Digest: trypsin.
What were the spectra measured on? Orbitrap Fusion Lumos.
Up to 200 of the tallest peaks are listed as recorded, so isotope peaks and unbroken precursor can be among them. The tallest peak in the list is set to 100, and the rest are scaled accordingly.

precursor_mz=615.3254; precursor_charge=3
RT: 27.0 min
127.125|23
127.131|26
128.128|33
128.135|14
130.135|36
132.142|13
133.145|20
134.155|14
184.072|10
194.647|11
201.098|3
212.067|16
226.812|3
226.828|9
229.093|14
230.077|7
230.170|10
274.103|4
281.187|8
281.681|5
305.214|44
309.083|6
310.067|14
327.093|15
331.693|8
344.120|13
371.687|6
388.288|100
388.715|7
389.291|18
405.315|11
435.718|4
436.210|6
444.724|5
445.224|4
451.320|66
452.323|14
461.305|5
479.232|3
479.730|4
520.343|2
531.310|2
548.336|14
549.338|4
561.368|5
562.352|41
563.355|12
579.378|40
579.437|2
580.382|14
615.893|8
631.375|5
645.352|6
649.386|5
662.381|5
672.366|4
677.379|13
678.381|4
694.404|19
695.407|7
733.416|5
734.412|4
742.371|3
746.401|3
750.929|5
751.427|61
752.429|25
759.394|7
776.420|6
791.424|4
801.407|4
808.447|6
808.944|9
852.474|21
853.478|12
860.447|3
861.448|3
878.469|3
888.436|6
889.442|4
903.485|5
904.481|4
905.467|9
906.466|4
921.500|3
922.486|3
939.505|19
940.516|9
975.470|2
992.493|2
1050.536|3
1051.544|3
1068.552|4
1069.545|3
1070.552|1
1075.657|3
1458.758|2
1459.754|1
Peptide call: NNDK[+304.2071]ESTGDQK[+304.2071]
Match confidence: 99%
Molecular formula: C63[13C]14H128N18[15N]4O29
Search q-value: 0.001
Protein: Molybdopterin oxidoreductase, iron-sulfur binding subunit (hmoA, Q6MML9)
Position in protein: 1012-1022
Taxon: Bdellovibrio bacteriovorus
Observed mass: 1842.954 Da
Peaks accounted for:
127.125 tag reporter
127.131 tag reporter
128.128 tag reporter
128.135 tag reporter
130.135 tag reporter
132.142 tag reporter
133.145 tag reporter
134.155 tag reporter
201.098 a2
212.067 b2-NH3
229.093 b2
230.077 internal ND
274.103 internal TGD
281.681 y2-NH3^2
305.214 tag ion
327.093 b3-NH3
344.120 b3
388.715 b4^2
444.724 b5-NH3^2
445.224 b5-NH3^2+i
451.320 y1
452.323 y1+i
520.343 internal DK[+304.2071]-CO
548.336 internal DK[+304.2071]
549.338 internal DK[+304.2071]+i
561.368 y2-H2O
562.352 y2-NH3
563.355 y2-NH3+i
579.378 y2
580.382 y2+i
631.375 internal K[+304.2071]ES-H2O
649.386 internal K[+304.2071]ES
662.381 internal NDK[+304.2071]
677.379 y3-NH3
678.381 y3-NH3+i
694.404 y3
695.407 y3+i
733.416 y4-H2O
750.929 y8^2
751.427 y4
752.429 y4+i
759.394 b4-NH3
776.420 b4
791.424 internal NDK[+304.2071]E
808.447 y9^2
808.944 y9^2+i
852.474 y5
853.478 y5+i
888.436 b5-NH3
889.442 b5-NH3+i
905.467 b5
906.466 b5+i
921.500 y6-H2O
922.486 y6-NH3
939.505 y6
940.516 y6+i
975.470 b6-NH3
992.493 b6
1050.536 y7-H2O
1051.544 y7-H2O+i
1068.552 y7